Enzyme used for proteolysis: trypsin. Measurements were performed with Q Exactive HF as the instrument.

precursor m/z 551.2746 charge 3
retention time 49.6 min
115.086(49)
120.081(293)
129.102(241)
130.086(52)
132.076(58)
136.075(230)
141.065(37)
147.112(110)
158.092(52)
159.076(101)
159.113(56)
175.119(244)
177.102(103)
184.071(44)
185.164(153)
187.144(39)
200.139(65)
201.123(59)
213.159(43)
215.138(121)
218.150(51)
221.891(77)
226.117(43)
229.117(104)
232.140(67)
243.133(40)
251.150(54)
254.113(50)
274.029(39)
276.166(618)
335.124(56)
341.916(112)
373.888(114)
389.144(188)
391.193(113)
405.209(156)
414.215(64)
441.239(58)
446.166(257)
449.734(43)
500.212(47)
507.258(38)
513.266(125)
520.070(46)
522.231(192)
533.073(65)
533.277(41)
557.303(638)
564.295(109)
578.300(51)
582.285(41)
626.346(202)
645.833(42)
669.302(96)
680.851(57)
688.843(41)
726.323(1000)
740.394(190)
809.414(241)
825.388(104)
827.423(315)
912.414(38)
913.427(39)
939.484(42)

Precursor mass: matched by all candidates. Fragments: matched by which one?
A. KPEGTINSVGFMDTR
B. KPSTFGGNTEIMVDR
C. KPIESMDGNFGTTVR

The answer is A, KPEGTINSVGFMDTR. Matched ions (b and y): 13 for A, 1 for B and 1 for C.

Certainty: firm
Peak identities: 175.119 y1 | 276.166 y2 | 391.193 y3 | 522.231 y4 | 669.302 y5 | 726.323 y6 | 825.388 y7 | 912.414 y8 | 513.266 b5 | 626.346 b6 | 740.394 b7 | 827.423 b8 | 414.215 b8^2 | 158.092 y1-17 | 809.414 b8-18 | 405.209 b8-18^2 | 141.065 int(GT-18) | 159.076 int(GT) | 187.144 int(TI-28) | 215.138 int(TI) | 120.081 imm. F